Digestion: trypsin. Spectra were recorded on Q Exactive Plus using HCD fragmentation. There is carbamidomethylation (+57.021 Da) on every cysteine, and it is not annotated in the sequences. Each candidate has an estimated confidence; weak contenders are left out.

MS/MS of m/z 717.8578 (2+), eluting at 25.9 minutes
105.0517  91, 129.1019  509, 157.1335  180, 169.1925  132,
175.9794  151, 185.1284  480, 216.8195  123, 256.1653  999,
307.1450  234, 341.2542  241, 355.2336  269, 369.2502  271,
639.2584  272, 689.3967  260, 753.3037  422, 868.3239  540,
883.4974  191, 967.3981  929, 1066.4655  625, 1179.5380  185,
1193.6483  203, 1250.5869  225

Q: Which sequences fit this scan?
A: IAALVVDNGSGMCK
Probability correct: 99%

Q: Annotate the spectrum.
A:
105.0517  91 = ?, 129.1019  509 = y1-H2O, 157.1335  180 = a2, 169.1925  132 = ?,
175.9794  151 = ?, 185.1284  480 = b2, 216.8195  123 = ?, 256.1653  999 = b3,
307.1450  234 = y2, 341.2542  241 = a4, 355.2336  269 = int. AALV, 369.2502  271 = b4,
639.2584  272 = y6, 689.3967  260 = ?, 753.3037  422 = y7, 868.3239  540 = y8,
883.4974  191 = ?, 967.3981  929 = y9, 1066.4655  625 = y10, 1179.5380  185 = ?,
1193.6483  203 = ?, 1250.5869  225 = y12

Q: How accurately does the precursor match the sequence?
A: Referenced to the computed m/z of 717.8576, the error is +0.3 ppm.